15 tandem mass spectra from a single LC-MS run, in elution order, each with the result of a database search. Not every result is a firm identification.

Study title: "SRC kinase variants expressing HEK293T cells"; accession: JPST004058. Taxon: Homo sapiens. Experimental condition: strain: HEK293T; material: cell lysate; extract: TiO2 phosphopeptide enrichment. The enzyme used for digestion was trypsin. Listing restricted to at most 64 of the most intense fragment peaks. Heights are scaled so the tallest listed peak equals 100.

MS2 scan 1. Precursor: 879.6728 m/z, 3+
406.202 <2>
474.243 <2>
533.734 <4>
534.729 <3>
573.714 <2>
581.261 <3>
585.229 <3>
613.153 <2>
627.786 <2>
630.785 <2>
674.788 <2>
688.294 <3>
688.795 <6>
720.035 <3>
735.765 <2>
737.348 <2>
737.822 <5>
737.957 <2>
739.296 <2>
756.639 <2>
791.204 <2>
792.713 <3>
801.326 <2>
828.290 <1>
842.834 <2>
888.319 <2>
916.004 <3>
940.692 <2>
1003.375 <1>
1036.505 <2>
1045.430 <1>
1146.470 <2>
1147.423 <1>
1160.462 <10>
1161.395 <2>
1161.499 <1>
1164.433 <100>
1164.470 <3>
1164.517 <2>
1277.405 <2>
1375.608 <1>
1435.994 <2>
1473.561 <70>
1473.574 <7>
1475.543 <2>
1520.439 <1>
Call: DASEDSAQSGSEGGSGHAS(+79.97)AHYMYR
Probability correct: 30%
Alternative assignments: DASEDSAQSGSEGGS(+79.97)GHASAHYMYR [15%]; DASEDSAQSGSEGGSGHASAHY(+79.97)MYR [5%]
Same sequence; the site is what is uncertain.
Measured neutral mass: 2635.997 Da
Ion assignments, taking the likeliest candidate:
1473.57 → y13
1164.43 → b12
1003.38 → b21²⁺
1375.61 → y13-H3PO4
688.29 → y13-H3PO4²⁺
1147.42 → b12-NH3

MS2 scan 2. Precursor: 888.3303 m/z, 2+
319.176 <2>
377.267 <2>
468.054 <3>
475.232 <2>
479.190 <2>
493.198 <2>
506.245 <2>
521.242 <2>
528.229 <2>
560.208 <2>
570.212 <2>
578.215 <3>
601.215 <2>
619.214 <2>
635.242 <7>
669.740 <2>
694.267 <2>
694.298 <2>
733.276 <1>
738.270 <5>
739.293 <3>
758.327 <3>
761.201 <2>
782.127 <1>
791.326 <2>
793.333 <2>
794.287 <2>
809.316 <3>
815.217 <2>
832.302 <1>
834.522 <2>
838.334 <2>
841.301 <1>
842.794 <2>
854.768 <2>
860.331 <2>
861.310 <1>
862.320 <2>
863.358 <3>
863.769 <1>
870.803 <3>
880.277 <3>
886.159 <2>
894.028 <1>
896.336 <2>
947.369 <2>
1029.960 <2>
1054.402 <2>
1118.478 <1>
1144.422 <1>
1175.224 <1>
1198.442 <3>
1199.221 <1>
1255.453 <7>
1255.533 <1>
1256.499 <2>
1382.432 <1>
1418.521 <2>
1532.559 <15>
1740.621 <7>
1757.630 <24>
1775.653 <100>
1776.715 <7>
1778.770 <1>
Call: NYENLDQLS(+79.97)Y(+79.97)DNK
Probability correct: 60%
Measured neutral mass: 1774.646 Da
Ion assignments:
619.21 → y4
1255.45 → y9
860.33 → b7-NH3
1775.65 → precursor

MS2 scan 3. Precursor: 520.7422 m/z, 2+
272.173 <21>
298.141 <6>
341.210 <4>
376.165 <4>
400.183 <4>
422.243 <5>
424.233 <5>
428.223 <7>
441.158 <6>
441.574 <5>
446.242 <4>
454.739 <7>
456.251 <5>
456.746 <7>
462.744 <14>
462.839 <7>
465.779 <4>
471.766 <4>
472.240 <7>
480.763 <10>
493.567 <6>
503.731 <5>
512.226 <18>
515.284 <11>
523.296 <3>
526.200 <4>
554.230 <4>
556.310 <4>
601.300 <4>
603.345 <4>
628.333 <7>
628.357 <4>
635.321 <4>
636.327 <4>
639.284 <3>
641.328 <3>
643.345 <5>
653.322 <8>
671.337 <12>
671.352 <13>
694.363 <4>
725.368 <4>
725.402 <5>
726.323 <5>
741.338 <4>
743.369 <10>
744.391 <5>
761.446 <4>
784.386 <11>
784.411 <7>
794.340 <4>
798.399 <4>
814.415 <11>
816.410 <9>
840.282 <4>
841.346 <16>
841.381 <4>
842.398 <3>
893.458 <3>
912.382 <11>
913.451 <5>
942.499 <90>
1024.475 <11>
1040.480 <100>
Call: KADSLSS(+79.97)PR
Probability correct: 85%
Alternative assignments: KADSLS(+79.97)SPR [10%]
Same sequence; the site is what is uncertain.
Formula: C39H70N13O18P | Matched intensity: 41% | Bond coverage: 6 of 8 | Measured neutral mass: 1039.470 Da
Ion assignments, taking the likeliest candidate:
272.17 → y2
526.20 → y4
639.28 → y5
726.32 → y6
841.35 → y7
912.38 → y8
515.28 → b5
428.22 → y4-H3PO4
628.33 → y6-H3PO4
743.37 → y7-H3PO4
814.42 → y8-H3PO4
298.14 → b3-NH3
671.34 → b7-H3PO4
512.23 → precursor-NH3²⁺
1040.48 → precursor

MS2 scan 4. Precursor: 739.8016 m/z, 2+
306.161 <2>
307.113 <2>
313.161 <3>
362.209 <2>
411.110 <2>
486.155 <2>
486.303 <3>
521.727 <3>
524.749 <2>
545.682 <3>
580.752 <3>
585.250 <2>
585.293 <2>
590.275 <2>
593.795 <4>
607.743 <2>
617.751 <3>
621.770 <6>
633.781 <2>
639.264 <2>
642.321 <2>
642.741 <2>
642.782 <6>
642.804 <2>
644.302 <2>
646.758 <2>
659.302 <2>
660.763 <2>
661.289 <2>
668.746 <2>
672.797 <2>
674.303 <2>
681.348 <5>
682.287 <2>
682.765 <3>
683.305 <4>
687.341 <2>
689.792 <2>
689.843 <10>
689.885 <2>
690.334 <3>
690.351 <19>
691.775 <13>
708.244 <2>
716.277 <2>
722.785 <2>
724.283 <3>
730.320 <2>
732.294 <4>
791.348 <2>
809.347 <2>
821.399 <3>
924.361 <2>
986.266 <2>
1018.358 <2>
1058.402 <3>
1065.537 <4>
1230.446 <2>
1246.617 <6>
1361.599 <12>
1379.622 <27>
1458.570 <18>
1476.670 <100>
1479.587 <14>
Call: ASSSKES(+79.97)PS(+79.97)PSVR
Probability correct: 60%
Alternative assignments: ASSSKES(+79.97)PSPS(+79.97)VR [20%]; ASSSKESPS(+79.97)PS(+79.97)VR [10%]
Same sequence; the site is what is uncertain.
Measured neutral mass: 1477.589 Da
Ion assignments, taking the likeliest candidate:
1018.36 → y8
660.76 → y11²⁺
590.28 → b6
791.35 → y7-H3PO4
524.75 → y9-H3PO4²⁺
659.30 → b7-H3PO4

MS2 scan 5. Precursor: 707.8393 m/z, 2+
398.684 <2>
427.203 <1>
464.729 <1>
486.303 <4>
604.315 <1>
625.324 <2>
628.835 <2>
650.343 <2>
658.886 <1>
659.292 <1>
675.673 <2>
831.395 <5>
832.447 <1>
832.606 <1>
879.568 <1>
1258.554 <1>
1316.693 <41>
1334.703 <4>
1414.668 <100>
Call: RSATSTSAS(+79.97)PTLR
Probability correct: 35%
Alternative assignments: RS(+79.97)ATSTSASPTLR [15%]; RSATS(+79.97)TSASPTLR [15%]; RSATSTS(+79.97)ASPTLR [10%]
Same sequence; the site is what is uncertain.
Measured neutral mass: 1413.664 Da
Ion assignments, taking the likeliest candidate:
486.30 → y4
1258.55 → y12
604.32 → b6
831.40 → b9-H3PO4
464.73 → b10-H3PO4²⁺
1414.67 → precursor

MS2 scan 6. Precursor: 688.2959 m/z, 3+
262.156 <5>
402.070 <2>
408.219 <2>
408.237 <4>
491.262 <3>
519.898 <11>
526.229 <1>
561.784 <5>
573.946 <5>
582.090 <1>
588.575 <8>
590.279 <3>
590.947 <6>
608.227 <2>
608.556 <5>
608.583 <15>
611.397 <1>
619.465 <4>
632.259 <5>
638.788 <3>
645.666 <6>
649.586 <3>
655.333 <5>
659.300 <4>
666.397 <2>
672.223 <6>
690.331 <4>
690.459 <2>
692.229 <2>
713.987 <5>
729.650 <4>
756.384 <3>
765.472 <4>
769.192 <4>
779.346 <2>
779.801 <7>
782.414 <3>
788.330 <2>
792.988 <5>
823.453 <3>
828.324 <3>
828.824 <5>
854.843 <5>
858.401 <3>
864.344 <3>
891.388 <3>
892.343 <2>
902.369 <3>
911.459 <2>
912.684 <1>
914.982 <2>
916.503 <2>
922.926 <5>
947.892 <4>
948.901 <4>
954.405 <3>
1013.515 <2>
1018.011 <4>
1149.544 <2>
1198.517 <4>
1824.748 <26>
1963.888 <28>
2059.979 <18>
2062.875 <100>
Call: APAPAPPPSGSTS(+79.97)C(+57.02)GDRDSR
Probability correct: 15%
Alternative assignments: APAPAPPPSGS(+79.97)TSC(+57.02)GDRDSR [15%]; APAPAPPPS(+79.97)GSTSC(+57.02)GDRDSR [15%]; APAPAPPPSGSTSC(+57.02)GDRDS(+79.97)R [5%]
Same sequence; the site is what is uncertain.
Measured neutral mass: 2061.866 Da
Ion assignments, taking the likeliest candidate:
779.80 → y14²⁺
828.32 → y15²⁺
608.58 → y17³⁺
947.89 → y18²⁺
632.26 → y18³⁺
408.22 → b5
1198.52 → b13
779.35 → y15-H3PO4²⁺
854.84 → y16-H2O²⁺
1013.52 → b12-H2O
892.34 → b18-H2O²⁺
2062.88 → precursor
828.82 → y15²⁺+i

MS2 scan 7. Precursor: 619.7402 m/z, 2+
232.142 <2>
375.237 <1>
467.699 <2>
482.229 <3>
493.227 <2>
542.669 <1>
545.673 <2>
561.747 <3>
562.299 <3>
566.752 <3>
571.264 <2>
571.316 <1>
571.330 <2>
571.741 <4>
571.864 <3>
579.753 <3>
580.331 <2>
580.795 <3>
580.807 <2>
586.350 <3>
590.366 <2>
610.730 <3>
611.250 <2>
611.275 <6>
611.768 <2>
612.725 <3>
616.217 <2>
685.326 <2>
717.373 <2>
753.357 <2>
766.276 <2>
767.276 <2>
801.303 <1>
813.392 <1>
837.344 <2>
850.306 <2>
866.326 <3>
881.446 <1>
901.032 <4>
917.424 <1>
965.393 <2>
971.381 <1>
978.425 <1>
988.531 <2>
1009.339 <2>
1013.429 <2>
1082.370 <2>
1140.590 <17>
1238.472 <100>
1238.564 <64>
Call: RTY(+79.97)DMMEGR
Probability correct: 85%
Formula: C46H76N15O19PS2 | Matched intensity: 38% | Bond coverage: 3 of 8 | Measured neutral mass: 1237.466 Da
Ion assignments:
232.14 → y2
1082.37 → y8
616.22 → b4
610.73 → precursor-H2O²⁺
1238.47 → precursor

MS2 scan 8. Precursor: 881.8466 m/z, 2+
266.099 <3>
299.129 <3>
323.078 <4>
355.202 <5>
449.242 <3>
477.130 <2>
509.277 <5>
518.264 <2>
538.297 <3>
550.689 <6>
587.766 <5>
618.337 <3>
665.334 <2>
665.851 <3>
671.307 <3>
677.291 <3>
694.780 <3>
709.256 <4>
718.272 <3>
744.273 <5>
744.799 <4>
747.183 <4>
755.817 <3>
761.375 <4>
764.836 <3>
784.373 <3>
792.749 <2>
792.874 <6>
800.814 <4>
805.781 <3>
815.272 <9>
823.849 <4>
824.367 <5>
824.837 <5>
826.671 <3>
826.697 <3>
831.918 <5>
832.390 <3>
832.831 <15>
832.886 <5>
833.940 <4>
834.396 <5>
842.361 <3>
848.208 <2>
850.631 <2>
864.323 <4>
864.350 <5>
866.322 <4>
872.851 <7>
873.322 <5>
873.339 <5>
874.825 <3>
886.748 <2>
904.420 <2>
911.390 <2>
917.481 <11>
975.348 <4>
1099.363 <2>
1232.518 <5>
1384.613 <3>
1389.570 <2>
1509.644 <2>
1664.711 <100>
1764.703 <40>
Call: YLATSQPRPDS(+79.97)SGS(+79.97)H
Probability correct: 50%
Alternative assignments: YLATSQPRPDSS(+79.97)GS(+79.97)H [20%]; YLATSQPRPDS(+79.97)S(+79.97)GSH [15%]
Same sequence; the site is what is uncertain.
Measured neutral mass: 1761.679 Da
Ion assignments, taking the likeliest candidate:
323.08 → y2
1099.36 → y9
449.24 → b4
761.38 → b7
917.48 → b8
694.78 → y13-H3PO4²⁺
518.26 → b5-H2O
1509.64 → b14-H3PO4
872.85 → precursor-H2O²⁺
873.34 → precursor-NH3²⁺

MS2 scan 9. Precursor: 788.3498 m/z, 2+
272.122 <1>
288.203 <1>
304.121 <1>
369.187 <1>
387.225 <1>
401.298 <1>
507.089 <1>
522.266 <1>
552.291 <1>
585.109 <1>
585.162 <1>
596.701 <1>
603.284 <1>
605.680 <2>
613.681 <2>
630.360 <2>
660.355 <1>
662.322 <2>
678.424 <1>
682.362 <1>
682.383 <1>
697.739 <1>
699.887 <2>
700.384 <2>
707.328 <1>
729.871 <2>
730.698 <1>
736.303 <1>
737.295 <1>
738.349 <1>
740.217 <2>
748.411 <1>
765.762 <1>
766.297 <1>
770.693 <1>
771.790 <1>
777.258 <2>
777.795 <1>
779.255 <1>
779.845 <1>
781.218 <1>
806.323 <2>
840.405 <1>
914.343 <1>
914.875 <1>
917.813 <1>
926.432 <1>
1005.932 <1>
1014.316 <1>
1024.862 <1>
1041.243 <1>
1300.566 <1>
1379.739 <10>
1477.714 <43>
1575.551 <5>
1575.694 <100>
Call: TRQPS(+79.97)SS(+79.97)PSSIIR
Probability correct: 40%
Alternative assignments: TRQPS(+79.97)SSPS(+79.97)SIIR [10%]; T(+79.97)RQPSSS(+79.97)PSSIIR [10%]; TRQPS(+79.97)SSPSS(+79.97)IIR [10%]
Same sequence; the site is what is uncertain.
Measured neutral mass: 1574.685 Da
Ion assignments, taking the likeliest candidate:
288.20 → y2
926.43 → y8
737.30 → b6
369.19 → b3-NH3
552.29 → b5-H3PO4
806.32 → b7-H3PO4
779.85 → precursor-NH3²⁺
1575.69 → precursor

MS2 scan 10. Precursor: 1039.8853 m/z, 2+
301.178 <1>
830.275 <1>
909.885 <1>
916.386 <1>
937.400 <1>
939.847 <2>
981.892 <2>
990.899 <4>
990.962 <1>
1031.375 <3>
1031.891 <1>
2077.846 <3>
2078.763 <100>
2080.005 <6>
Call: MADTSSMDEDFES(+79.97)DYKK
Probability correct: 20%
Alternative assignments: MADTSSMDEDFESDY(+79.97)KK [15%]; MADTSS(+79.97)MDEDFESDYKK [10%]; MADTS(+79.97)SMDEDFESDYKK [5%]
Same sequence; the site is what is uncertain.
Measured neutral mass: 2077.756 Da
Ion assignments, taking the likeliest candidate:
990.90 → precursor-H3PO4²⁺
1031.38 → precursor-NH3²⁺
2078.76 → precursor

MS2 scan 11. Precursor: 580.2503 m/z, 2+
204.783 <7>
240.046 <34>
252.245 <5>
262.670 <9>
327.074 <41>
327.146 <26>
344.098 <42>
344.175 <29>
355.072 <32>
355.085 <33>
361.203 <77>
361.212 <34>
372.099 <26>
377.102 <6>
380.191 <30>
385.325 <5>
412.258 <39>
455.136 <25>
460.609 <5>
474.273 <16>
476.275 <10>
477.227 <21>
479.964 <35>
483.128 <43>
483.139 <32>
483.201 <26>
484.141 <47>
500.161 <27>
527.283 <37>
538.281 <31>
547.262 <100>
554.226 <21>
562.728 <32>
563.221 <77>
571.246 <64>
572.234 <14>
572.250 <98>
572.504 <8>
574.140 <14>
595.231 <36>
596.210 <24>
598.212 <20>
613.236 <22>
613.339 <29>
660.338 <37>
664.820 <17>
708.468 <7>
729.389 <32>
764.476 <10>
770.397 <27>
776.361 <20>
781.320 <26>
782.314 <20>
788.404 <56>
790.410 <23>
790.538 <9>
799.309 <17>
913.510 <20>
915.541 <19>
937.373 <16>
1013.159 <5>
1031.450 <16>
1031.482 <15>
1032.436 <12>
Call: QY(+79.97)QLADWR
Probability correct: 99%
Formula: C49H71N14O17P | Matched intensity: 38% | Bond coverage: 5 of 7 | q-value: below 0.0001 | Measured neutral mass: 1158.486 Da
Ion assignments:
361.20 → y2
547.26 → y4
660.34 → y5
788.40 → y6
1031.45 → y7
372.10 → b2
500.16 → b3
613.24 → b4
799.31 → b6
344.18 → y2-NH3
770.40 → y6-H2O
355.07 → b2-NH3
483.13 → b3-NH3
595.23 → b4-H2O
596.21 → b4-NH3
344.10 → a2
571.25 → precursor-H2O²⁺

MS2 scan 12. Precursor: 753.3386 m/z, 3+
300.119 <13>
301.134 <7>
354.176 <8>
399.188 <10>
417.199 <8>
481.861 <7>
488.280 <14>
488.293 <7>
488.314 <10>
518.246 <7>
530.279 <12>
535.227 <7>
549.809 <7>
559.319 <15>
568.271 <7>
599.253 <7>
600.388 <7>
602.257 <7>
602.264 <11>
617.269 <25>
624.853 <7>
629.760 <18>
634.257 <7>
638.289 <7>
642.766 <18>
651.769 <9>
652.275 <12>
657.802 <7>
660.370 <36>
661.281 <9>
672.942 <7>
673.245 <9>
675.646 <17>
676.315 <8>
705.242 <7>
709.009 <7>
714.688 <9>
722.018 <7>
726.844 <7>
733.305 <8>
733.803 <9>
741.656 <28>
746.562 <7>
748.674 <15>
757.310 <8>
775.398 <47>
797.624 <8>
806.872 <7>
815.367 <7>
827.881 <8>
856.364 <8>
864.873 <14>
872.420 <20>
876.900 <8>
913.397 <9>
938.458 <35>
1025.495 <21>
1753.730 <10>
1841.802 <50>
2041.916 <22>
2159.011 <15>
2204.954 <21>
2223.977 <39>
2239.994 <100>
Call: DTTVISHS(+79.97)PNTSYDTALEAR
Probability correct: 80%
Alternative assignments: DTTVIS(+79.97)HSPNTSYDTALEAR [10%]
Same sequence; the site is what is uncertain.
Measured neutral mass: 2256.994 Da
Ion assignments, taking the likeliest candidate:
488.28 → y4
559.32 → y5
660.37 → y6
775.40 → y7
938.46 → y8
1025.50 → y9
864.87 → y15²⁺
1841.80 → y16
2041.92 → y18
417.20 → b4
530.28 → b5
617.27 → b11²⁺
856.36 → y15-NH3²⁺
872.42 → y16-H3PO4²⁺
300.12 → b3-H2O
399.19 → b4-H2O
568.27 → b11-H3PO4²⁺
651.77 → b12-H2O²⁺
652.28 → b12-NH3²⁺
733.31 → b13-H2O²⁺
733.80 → b13-NH3²⁺
1753.73 → b16-NH3

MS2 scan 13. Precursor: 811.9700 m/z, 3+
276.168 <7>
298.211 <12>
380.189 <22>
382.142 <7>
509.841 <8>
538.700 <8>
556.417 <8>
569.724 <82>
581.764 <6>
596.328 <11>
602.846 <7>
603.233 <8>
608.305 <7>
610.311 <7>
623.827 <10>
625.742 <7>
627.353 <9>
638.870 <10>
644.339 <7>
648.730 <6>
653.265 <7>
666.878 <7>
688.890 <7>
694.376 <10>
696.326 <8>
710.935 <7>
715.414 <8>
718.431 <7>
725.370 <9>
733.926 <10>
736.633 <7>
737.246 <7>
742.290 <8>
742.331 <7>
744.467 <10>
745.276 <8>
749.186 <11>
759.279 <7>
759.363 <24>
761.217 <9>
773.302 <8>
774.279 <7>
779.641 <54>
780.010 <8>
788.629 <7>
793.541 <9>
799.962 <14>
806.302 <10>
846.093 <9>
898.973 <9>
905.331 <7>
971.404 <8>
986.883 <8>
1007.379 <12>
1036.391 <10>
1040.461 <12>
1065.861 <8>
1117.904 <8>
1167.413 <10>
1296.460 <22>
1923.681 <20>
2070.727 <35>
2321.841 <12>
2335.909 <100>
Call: (+42.01)-ASYFDEHDC(+57.02)EPS(+79.97)DPEQETR
Probability correct: 90%
Formula: C97H137N26O44PS | Matched intensity: 35% | Bond coverage: 8 of 18 | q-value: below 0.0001 | Measured neutral mass: 2432.888 Da
Ion assignments:
276.17 → y2
759.36 → y6
380.19 → y6²⁺
569.72 → y9²⁺
1923.68 → y15
2070.73 → y16
745.28 → y17³⁺
1007.38 → b8
1167.41 → b9
1296.46 → b10
648.73 → b10²⁺
742.33 → y6-NH3
1040.46 → y9-H3PO4
625.74 → y10-NH3²⁺
986.88 → y16-H3PO4²⁺
806.30 → precursor-NH3³⁺

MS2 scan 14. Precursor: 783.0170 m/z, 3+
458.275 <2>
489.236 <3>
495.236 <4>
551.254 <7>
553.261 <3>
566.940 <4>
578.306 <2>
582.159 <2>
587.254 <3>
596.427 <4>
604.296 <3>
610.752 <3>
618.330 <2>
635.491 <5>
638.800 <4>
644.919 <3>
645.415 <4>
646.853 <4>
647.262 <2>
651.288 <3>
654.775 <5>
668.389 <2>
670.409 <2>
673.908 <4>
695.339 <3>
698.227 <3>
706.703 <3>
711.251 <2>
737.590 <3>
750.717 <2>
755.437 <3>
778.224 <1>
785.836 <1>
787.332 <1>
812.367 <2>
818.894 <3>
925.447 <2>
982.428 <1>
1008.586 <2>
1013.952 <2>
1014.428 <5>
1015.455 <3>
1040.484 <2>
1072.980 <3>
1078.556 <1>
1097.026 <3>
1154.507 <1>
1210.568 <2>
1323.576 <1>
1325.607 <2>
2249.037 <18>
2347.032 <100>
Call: HQDGLPYIDDSPSSSPHLSS(+79.97)K
Probability correct: 30%
Alternative assignments: HQDGLPYIDDSPSSSPHLS(+79.97)SK [30%]; HQDGLPYIDDSPSSS(+79.97)PHLSSK [15%]; HQDGLPYIDDS(+79.97)PSSSPHLSSK [5%]
Same sequence; the site is what is uncertain.
Measured neutral mass: 2346.029 Da
Ion assignments, taking the likeliest candidate:
651.29 → y5
654.78 → y12²⁺
551.25 → b5
1154.51 → b10
1210.57 → y12-H3PO4
1325.61 → y13-H3PO4
2347.03 → precursor

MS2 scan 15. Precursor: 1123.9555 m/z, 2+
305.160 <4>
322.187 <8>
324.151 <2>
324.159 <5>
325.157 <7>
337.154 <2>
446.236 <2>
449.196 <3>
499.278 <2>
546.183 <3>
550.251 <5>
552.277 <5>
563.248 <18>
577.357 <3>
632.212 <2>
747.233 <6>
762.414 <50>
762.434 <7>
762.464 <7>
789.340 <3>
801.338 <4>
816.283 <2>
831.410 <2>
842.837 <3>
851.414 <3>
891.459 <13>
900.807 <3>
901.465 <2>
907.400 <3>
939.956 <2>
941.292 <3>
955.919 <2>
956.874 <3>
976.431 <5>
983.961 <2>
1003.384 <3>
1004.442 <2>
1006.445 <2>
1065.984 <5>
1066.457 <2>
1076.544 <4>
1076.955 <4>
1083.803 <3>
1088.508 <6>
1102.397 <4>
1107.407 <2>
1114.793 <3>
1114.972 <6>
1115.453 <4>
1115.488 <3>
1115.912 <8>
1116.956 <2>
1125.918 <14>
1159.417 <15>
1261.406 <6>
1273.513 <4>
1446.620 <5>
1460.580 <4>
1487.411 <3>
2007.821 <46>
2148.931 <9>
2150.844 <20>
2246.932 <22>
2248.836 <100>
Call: (-17.03)-QQPPEPEWIGDGESTS(+79.97)PSDK
Probability correct: 55%
Alternative assignments: (-17.03)-QQPPEPEWIGDGESTSPS(+79.97)DK [15%]; (-17.03)-QQPPEPEWIGDGEST(+79.97)SPSDK [10%]; (-17.03)-QQPPEPEWIGDGES(+79.97)TSPSDK [10%]
Same sequence; the site is what is uncertain.
Measured neutral mass: 2245.896 Da
Ion assignments, taking the likeliest candidate:
1102.40 → y10
1159.42 → y11
842.84 → y15²⁺
2007.82 → y18
337.15 → b3
563.25 → b5
789.34 → b7
1088.51 → b9
1446.62 → b13
1115.45 → precursor-NH3²⁺
550.25 → int PPEPE